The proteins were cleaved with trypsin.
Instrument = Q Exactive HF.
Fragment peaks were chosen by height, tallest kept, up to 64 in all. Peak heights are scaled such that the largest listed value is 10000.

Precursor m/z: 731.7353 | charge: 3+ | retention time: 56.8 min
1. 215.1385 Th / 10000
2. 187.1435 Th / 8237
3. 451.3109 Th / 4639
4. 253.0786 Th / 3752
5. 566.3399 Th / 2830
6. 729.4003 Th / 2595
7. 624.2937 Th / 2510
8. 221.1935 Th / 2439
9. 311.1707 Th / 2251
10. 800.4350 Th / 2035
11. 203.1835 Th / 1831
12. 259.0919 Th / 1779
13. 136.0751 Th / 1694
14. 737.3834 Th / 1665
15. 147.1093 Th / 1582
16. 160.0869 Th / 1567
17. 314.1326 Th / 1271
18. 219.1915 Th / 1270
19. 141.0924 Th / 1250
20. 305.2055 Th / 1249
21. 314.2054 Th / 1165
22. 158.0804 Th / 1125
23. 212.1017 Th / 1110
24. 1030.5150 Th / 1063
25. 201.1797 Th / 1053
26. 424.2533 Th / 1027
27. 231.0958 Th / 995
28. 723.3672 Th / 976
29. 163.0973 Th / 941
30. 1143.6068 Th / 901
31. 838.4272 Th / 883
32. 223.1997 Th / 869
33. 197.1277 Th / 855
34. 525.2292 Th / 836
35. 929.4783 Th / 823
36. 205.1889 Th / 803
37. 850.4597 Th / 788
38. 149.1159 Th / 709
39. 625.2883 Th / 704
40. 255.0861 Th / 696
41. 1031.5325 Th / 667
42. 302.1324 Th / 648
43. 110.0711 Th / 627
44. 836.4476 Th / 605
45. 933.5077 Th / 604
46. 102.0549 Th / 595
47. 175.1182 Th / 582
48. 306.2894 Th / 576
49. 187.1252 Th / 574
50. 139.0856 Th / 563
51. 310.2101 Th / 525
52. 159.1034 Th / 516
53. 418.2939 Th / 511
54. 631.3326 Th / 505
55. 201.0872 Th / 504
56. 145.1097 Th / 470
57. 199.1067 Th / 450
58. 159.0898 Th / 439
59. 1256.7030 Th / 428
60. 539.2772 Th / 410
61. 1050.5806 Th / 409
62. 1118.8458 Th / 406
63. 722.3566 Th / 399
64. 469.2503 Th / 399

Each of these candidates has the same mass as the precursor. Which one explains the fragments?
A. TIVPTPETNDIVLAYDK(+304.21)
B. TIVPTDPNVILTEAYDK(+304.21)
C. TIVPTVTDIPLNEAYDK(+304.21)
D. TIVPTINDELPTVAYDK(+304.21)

Answer: B
Series b and y, matched ions: 6 for A, 11 for B, 7 for C and 6 for D.

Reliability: 99%
Labelled peaks:
215.14 b2
187.14 a2
451.31 y1
566.34 y2
729.40 y3
624.29 int(PTDPNV)
311.17 int(PNV)
800.44 y4
136.08 immonium Y
314.13 int(PTD)
314.21 b3
212.10 int(PN)
1030.52 y6
424.25 int(PNVI)
231.10 int(TE)
1143.61 y7
838.43 b8
197.13 b2-H2O
525.23 int(PTDPN)
929.48 y5
302.13 int(TEA)
102.05 immonium E
310.21 int(IVP)
201.09 int(EA)
199.11 int(PT)
1256.70 y8
1050.58 b10